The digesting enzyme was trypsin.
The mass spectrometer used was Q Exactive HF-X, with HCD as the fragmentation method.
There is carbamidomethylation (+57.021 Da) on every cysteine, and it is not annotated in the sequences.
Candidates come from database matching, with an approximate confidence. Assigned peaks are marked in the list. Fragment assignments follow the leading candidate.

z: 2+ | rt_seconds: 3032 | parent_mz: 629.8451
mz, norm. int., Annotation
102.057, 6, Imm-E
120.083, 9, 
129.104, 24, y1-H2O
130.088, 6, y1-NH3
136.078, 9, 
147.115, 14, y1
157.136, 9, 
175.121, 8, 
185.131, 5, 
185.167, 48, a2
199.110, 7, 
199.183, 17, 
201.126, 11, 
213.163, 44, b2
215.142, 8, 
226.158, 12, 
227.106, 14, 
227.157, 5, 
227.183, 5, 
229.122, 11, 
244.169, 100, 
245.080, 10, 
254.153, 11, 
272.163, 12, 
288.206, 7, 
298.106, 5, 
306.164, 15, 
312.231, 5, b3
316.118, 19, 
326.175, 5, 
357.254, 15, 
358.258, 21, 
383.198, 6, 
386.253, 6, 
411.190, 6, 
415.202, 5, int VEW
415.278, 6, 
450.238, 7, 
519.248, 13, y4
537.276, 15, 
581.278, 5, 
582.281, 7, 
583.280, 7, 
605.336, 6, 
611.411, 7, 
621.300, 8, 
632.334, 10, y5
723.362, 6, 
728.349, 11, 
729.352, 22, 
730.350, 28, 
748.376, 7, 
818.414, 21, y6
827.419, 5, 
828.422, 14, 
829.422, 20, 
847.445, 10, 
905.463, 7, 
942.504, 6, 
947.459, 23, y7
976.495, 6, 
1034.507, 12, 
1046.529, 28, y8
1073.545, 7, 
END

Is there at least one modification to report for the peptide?
None to report.

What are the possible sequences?
VLVEWINEEK
ID confidence: 99%
Competing matches: none
Probably mixed in: EDALVFMSTSR, charge 2, m/z 628.31; its peaks: y1 175.121, b2 245.080, b3 316.118, y4 450.238, y5 581.278, y6 728.349, y7 827.419